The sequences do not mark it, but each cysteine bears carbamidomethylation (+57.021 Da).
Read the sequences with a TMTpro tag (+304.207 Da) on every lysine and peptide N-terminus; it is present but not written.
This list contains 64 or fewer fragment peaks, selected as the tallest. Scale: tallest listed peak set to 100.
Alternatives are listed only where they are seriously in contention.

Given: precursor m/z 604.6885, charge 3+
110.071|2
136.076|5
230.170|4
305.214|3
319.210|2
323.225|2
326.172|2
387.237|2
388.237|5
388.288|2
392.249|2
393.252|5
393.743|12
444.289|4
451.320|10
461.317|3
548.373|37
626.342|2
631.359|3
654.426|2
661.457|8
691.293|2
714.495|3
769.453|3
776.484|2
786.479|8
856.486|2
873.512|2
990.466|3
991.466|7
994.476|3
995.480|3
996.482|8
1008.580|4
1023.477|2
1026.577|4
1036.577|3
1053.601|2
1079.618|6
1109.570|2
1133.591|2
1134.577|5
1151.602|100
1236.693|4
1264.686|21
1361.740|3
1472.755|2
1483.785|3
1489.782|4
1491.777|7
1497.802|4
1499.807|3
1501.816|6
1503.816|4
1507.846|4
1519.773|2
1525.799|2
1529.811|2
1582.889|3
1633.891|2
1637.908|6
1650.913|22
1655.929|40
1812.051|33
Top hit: RPIDSYDLPK (confident, 99%)
Modifications: only the fixed ones
Precursor mass error: -0.1 ppm
Matched intensity: 60%
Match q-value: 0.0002
Measured neutral mass: 1811.044 Da
Order not shown by the fragments: P2-D4
Annotated peaks: 136.076: Imm-Y, 305.214: tag ion, 326.172: PID internal, 393.743: b4²⁺, 451.320: y1, 461.317: b1, 548.373: y2, 654.426: b3-NH3, 661.457: y3, 691.293: PIDSYD internal, 769.453: b4-NH3, 776.484: y4, 786.479: b4, 856.486: b5-NH3, 873.512: b5, 1008.580: a6, 1026.577: y6, 1036.577: b6, 1133.591: b7-H2O, 1134.577: b7-NH3, 1151.602: b7, 1236.693: a8, 1264.686: b8, 1361.740: b9, 1812.051: precursor

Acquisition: Taxon: Rattus norvegicus. Sample details: material: hippocampus; time: young adult (8 weeks old at start); tmt mix: ethanol gavage and water gavage rats; fraction: 3. Proteins were subjected to digestion with trypsin. Source instrument: Q Exactive HF.